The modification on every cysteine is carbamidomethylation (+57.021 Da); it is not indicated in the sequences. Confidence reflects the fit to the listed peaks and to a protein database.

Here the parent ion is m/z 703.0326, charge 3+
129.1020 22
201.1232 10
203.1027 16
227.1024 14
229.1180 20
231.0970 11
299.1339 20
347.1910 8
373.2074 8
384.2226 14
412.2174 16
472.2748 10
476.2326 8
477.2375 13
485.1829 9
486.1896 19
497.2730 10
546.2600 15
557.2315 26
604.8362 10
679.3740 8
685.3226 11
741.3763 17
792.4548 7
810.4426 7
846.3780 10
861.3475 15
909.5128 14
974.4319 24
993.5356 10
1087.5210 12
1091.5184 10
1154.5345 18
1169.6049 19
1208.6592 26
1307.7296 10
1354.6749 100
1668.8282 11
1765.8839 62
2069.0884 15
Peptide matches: {"LDLPSNLPGLILSSEHCNK": "fairly high"}
Theoretical neutral mass: 2106.0779 Da | Share of listed intensity explained: 46% | Cleavages seen: 7 of 18 | Neutral mass: 2106.076 Da
What each peak is:
129.1020 22 y1-H2O
201.1232 10 a2
203.1027 16 unassigned
227.1024 14 unassigned
229.1180 20 b2
231.0970 11 unassigned
299.1339 20 PSN internal
347.1910 8 unassigned
373.2074 8 unassigned
384.2226 14 unassigned
412.2174 16 LPSN internal
472.2748 10 unassigned
476.2326 8 unassigned
477.2375 13 unassigned
485.1829 9 unassigned
486.1896 19 unassigned
497.2730 10 unassigned
546.2600 15 unassigned
557.2315 26 unassigned
604.8362 10 unassigned
679.3740 8 unassigned
685.3226 11 unassigned
741.3763 17 unassigned
792.4548 7 unassigned
810.4426 7 unassigned
846.3780 10 unassigned
861.3475 15 y7
909.5128 14 unassigned
974.4319 24 y8
993.5356 10 unassigned
1087.5210 12 y9
1091.5184 10 unassigned
1154.5345 18 unassigned
1169.6049 19 unassigned
1208.6592 26 unassigned
1307.7296 10 unassigned
1354.6749 100 y12
1668.8282 11 y15
1765.8839 62 y16
2069.0884 15 unassigned

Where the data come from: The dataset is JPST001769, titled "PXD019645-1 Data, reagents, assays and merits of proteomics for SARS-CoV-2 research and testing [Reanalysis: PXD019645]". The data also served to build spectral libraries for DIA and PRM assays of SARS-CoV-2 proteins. The sample was digested using trypsin. Tandem mass spectra were obtained on Orbitrap Fusion Lumos.